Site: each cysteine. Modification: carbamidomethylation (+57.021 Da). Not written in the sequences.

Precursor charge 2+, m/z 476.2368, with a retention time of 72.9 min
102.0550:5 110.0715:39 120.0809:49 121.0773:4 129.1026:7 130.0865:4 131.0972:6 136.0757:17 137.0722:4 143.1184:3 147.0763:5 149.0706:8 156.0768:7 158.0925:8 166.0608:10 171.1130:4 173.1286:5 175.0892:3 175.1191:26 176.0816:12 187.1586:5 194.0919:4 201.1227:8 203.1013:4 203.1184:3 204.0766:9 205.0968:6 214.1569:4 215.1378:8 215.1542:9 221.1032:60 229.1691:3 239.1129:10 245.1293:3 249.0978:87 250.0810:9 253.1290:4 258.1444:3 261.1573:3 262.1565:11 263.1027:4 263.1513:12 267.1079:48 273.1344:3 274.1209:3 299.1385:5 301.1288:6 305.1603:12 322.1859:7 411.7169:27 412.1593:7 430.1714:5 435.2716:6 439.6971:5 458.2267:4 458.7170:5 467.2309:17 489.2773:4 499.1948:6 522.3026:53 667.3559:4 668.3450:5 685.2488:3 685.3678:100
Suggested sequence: EHYSLFR (near certain, 99%)
Chemical formula: C44H62N12O12
Monoisotopic mass: 950.4610 Da
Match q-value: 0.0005
Source protein: NADPH-protochlorophyllide oxidoreductase (PpPOR2, Q75WT5)
Observed mass: 950.459 Da
Annotation: 685.3678 (y5), 249.0978 (b2-H2O), 522.3026 (y4), 120.0809 (immonium F), 267.1079 (b2), 110.0715 (immonium H), 411.7169 (y6++), 175.1191 (y1), 467.2309 (prec-H2O++), 136.0757 (immonium Y), 305.1603 (y2-NH3), 239.1129 (a2), 158.0925 (y1-NH3), 201.1227 (internal SL), 322.1859 (y2), 412.1593 (b3-H2O), 435.2716 (y3), 499.1948 (b4-H2O), 301.1288 (internal HY), 668.3450 (y5-NH3), 430.1714 (b3), 173.1286 (internal SL-CO), 102.0550 (a1), 667.3559 (y5-H2O), 261.1573 (internal LF), 273.1344 (internal HY-CO)

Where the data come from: The sample comes from Physcomitrium patens. The sample: material: protonema; treatment: high light; time: 1 h; mixed genotypes: wild type background (plastid roGFP2 sensor line) and gr1 knockout. The protein sample was treated with trypsin for digestion. Mass spectrometer: Q Exactive. Fragmentation method: HCD.